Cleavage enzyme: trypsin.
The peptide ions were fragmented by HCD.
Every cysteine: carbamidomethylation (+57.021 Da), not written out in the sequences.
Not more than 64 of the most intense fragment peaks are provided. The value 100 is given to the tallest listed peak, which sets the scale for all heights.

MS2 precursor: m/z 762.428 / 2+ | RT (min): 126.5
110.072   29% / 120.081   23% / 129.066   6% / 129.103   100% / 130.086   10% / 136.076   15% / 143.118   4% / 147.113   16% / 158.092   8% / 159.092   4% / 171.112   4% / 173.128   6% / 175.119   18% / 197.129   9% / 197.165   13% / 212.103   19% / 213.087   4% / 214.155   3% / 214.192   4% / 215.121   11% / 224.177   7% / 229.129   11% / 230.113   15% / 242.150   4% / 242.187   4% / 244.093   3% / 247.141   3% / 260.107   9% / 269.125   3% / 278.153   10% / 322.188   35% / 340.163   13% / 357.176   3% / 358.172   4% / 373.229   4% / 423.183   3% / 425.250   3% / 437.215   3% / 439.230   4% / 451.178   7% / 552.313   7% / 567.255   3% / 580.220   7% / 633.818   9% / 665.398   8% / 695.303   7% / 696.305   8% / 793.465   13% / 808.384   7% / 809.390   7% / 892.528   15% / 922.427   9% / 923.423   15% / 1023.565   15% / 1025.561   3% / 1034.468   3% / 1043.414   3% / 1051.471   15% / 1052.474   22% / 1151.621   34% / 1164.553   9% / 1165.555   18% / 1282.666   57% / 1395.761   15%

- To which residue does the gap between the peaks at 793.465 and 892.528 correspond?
  The difference is 99.063, which corresponds to valine (V), residue mass 99.068.

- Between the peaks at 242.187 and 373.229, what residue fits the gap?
  The observed gap, 131.042, agrees with the residue mass of methionine (M), 131.040.

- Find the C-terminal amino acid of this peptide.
  R = arginine.

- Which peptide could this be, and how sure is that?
  KIMGAMVQIITYR - 0.99

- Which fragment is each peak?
  175.12 y1; 439.23 y3; 552.31 y4; 665.40 y5; 793.47 y6; 892.53 y7; 1023.57 y8; 1151.62 y10; 1282.67 y11; 1395.76 y12; 242.19 b2; 373.23 b3; 158.09 y1-NH3; 224.18 b2-H2O; 214.19 a2; 260.11 internal MGA; 136.08 imm(Y)

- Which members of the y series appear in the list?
  y1, y3, y4, y5, y6, y7, y8, y10, y11 and y12.

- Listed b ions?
  b2 and b3.